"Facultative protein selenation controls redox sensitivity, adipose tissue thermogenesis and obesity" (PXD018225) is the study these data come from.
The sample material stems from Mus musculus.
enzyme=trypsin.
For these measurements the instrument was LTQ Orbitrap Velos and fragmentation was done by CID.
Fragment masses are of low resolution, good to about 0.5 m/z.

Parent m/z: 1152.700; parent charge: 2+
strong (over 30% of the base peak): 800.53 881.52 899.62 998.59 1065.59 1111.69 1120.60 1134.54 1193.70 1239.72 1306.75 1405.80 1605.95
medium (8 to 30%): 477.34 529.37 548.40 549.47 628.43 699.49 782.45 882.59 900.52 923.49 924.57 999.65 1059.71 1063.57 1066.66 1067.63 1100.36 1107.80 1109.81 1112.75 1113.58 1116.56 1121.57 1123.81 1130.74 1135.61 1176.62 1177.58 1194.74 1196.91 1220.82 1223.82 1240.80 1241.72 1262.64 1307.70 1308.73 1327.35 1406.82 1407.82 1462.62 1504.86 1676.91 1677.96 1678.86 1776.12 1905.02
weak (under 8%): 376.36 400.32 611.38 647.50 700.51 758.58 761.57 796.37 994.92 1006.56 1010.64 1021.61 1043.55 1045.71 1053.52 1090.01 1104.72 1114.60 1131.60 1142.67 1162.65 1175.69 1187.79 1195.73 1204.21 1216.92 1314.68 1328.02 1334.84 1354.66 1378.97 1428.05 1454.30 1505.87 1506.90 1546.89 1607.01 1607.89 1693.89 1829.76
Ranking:
1. (+229.16)-AVEVATVVIQPTALQLAVPR (confidence 99%)
Modifications: a TMT 6/10/11-plex tag on the N-terminus
Elemental formula: C102[13C]4H183N26[15N]O29
Calculated monoisotopic mass: 2303.3780 Da
Share of listed intensity explained: 64%
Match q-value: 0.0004
Protein: Prostaglandin F2 receptor negative regulator (Ptgfrn, Q9WV91)
Position in protein: 266-285
Neutral mass: 2303.385 Da
Order taken from the database: A1-V2, P11-A13, L14-R20
Matched peaks: {"b2": 400.32, "b3": 529.37, "b4-NH3": 611.38, "b4": 628.43, "b5": 699.49, "b5 13C": 700.51, "b6-H2O": 782.45, "y7": 796.37, "b6": 800.53, "b7-H2O": 881.52, "b7-H2O 13C": 882.59, "b7": 899.62, "b7 13C": 900.52, "b8": 998.59, "b8 13C": 999.65, "y10": 1065.59, "y10 13C": 1066.66, "b9": 1111.69, "b9 13C": 1112.75, "y11-H2O": 1175.69, "y11-NH3": 1176.62, "y11": 1193.70, "y11 13C": 1194.74, "b10": 1239.72, "b10 13C": 1240.80, "y12": 1306.75, "y12 13C": 1307.70, "y13": 1405.80, "y13 13C": 1406.82, "y14": 1504.86, "y14 13C": 1505.87, "y15": 1605.95, "y15 13C": 1607.01, "y16": 1676.91, "y16 13C": 1677.96, "y17": 1776.12, "y18": 1905.02}